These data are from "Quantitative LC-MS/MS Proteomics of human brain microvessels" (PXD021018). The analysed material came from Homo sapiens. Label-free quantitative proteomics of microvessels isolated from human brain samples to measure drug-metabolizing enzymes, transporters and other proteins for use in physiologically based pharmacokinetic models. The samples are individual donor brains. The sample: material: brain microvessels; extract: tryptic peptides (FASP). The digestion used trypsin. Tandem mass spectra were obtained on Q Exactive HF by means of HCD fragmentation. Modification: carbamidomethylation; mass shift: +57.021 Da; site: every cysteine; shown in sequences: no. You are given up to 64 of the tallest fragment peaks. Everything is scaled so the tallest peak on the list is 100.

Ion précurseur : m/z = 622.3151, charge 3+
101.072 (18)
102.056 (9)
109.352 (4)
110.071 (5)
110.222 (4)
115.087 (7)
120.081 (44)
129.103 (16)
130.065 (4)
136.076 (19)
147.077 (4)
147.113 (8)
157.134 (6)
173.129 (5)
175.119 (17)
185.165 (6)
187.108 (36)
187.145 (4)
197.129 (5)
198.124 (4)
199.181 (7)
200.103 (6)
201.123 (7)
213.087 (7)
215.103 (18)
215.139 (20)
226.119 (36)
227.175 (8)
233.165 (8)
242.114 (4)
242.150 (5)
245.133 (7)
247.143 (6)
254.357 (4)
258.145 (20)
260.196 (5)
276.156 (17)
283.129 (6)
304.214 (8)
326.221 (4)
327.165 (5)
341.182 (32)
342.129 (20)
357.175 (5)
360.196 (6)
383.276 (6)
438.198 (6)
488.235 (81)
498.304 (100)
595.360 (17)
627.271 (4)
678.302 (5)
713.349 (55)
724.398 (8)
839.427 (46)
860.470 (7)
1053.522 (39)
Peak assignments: 147.113 is y1, 276.156 is y2, 488.235 is y4, 713.349 is y6, 357.175 is y6²⁺, 383.276 is b3, 498.304 is b4, 595.360 is b5, 724.398 is b6, 839.427 is b7, 1053.522 is b9, 129.103 is y1-H2O, 258.145 is y2-H2O, 187.108 is internal DV-CO, 197.129 is internal VP, 198.124 is internal PQ-CO, 199.181 is internal LL-CO, 213.087 is internal DP, 215.103 is internal DV, 226.119 is internal PQ, 227.175 is internal LL, 342.129 is internal DPE, 438.198 is internal PQPD, 101.072 is imm. Q, 102.056 is imm. E
Peptide: RLLDPEDVDVPQPDEK
Assignment confidence: 0.99
Could also be: nothing close
Mods: none | Molecular formula: C80H129N21O30 | Calculated monoisotopic mass: 1863.9214 Da | Mass error: +1.1 ppm | Explained intensity: 68% | Bonds covered: 10 of 15 | From protein: Plectin (PLEC, Q15149) | Residues: 371-386 | Specificity: one end was not made by the enzyme | Residues whose order the peaks leave open: R1-L3, V8-D9, P11-Q12, P13-D14